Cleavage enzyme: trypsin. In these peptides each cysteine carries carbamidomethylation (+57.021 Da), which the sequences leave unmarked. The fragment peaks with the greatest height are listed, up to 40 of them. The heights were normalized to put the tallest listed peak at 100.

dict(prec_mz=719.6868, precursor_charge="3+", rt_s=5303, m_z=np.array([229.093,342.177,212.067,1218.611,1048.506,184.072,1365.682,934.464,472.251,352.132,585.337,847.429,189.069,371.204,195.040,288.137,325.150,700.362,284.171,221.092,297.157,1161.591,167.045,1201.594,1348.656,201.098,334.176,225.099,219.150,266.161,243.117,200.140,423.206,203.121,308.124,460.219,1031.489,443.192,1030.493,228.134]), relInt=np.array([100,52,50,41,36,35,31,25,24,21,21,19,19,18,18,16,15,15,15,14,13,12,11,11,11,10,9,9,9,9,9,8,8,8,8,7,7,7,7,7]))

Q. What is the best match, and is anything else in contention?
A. NNLYGMVFGLNSFDITSHK, probability 0.99

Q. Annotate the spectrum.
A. 284.17 is y2 | 371.20 is y3 | 472.25 is y4 | 585.34 is y5 | 700.36 is y6 | 847.43 is y7 | 934.46 is y8 | 1048.51 is y9 | 1161.59 is y10 | 1218.61 is y11 | 1365.68 is y12 | 229.09 is b2 | 342.18 is b3 | 266.16 is y2-H2O | 1030.49 is y9-H2O | 1031.49 is y9-NH3 | 1201.59 is y11-NH3 | 1348.66 is y12-NH3 | 212.07 is b2-NH3 | 325.15 is b3-NH3 | 201.10 is a2 | 189.07 is int GM | 200.14 is int NL-CO | 221.09 is int YG | 225.10 is int SH | 228.13 is int NL | 288.14 is int GMV | 334.18 is int LYG | 352.13 is int YGM

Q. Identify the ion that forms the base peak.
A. Identity of m/z 229.093: b2 - the first 2 residues (NN), charge 1+.

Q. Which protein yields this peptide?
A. Hemolysin (AM496_06420, A0ABD4B4R5, Helicobacter pylori), residues 320 to 338; it is shared, with other genes numbering 34.

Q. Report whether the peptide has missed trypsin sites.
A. No missed cleavages.

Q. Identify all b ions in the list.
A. b2 and b3.